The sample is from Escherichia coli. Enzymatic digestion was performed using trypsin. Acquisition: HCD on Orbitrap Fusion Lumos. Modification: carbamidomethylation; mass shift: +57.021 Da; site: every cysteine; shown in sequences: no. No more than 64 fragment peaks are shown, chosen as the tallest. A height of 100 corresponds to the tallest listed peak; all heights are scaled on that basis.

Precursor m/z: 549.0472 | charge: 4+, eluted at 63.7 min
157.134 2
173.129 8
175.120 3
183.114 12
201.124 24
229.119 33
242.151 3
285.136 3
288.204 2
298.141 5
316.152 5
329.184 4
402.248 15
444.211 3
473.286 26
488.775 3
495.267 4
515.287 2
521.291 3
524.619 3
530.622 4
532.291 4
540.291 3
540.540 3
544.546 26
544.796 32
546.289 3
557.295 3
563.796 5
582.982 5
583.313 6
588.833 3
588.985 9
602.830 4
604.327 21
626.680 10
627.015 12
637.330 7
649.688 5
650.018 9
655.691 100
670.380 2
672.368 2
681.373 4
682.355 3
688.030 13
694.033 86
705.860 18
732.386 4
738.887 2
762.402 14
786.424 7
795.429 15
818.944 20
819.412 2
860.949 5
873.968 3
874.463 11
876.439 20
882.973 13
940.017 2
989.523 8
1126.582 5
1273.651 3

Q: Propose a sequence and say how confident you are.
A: LDSLQLLHFHLGSQMANIR
Confidence in the match: very strong, 99%

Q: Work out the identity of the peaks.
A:
175.120  y1
201.124  a2
229.119  b2
242.151  int. LQ
285.136  int. HF
288.204  y2
298.141  b3-H2O
316.152  b3
329.184  int. SLQ
402.248  y3
444.211  int. DSLQ
473.286  y4
495.267  y9²⁺
530.622  b14³⁺
544.546  parent-H2O⁴⁺
544.796  parent-NH3⁴⁺
557.295  b5
563.796  y10²⁺
588.985  y15³⁺
602.830  b10²⁺
604.327  y5
626.680  y16³⁺
627.015  y16³⁺ iso1
637.330  y11²⁺
655.691  y17³⁺
670.380  b6
694.033  y18³⁺
705.860  y12²⁺
732.386  y6
762.402  y13²⁺
786.424  b14-H2O²⁺
795.429  b14²⁺
818.944  y14²⁺
819.412  y7
860.949  b15²⁺
873.968  y15-H2O²⁺
874.463  y15-NH3²⁺
876.439  y8
882.973  y15²⁺
989.523  y9
1126.582  y10
1273.651  y11

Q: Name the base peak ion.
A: Ion y17³⁺ is the peak at m/z 655.691: the last 17 residues (SLQLLHFHLGSQMANIR), charge 3+.

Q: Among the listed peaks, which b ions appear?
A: b2, b3, b5, b6, b10, b14 and b15.

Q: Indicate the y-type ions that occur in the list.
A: y1, y2, y3, y4, y5, y6, y7, y8, y9, y10, y11, y12, y13, y14, y15, y16, y17 and y18.

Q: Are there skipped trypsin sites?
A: It has none.